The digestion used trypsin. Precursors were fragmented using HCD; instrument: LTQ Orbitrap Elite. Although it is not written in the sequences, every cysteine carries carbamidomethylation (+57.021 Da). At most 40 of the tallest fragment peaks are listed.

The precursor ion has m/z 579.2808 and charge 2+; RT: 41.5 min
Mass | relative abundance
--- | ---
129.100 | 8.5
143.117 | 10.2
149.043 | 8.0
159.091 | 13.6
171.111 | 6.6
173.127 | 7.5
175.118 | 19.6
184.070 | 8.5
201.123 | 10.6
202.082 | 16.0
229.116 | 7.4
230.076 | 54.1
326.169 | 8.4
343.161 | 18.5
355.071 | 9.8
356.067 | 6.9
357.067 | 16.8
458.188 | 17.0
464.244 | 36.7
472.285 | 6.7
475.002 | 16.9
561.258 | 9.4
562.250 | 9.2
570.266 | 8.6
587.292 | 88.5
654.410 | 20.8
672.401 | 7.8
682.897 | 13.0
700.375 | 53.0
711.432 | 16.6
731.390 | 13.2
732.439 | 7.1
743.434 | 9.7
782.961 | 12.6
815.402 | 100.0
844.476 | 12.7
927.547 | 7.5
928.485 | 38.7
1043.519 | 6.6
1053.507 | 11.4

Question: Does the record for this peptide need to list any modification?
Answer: No.

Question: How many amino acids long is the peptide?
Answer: The peptide has 9 residues.

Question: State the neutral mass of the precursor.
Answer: The calculation (m/z − 1.00728) × 2 returns 1156.547 Da.

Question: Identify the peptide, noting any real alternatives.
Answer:
#1 NDIDLPWER (near certain, 99%)

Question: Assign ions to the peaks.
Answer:
  159.091 immonium W
  175.118 y1
  201.123 int(DI-CO)
  202.082 a2
  229.116 int(DI)
  230.076 b2
  326.169 int(DLP)
  343.161 b3
  458.188 b4
  587.292 y4
  700.375 y5
  815.402 y6
  928.485 y7
  1043.519 y8

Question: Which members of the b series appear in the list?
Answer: b2, b3 and b4.

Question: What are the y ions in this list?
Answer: y1, y4, y5, y6, y7 and y8.

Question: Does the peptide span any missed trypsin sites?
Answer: No.

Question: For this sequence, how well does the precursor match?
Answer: The calculated m/z equals 579.2829; accordingly, the error equals -3.7 ppm.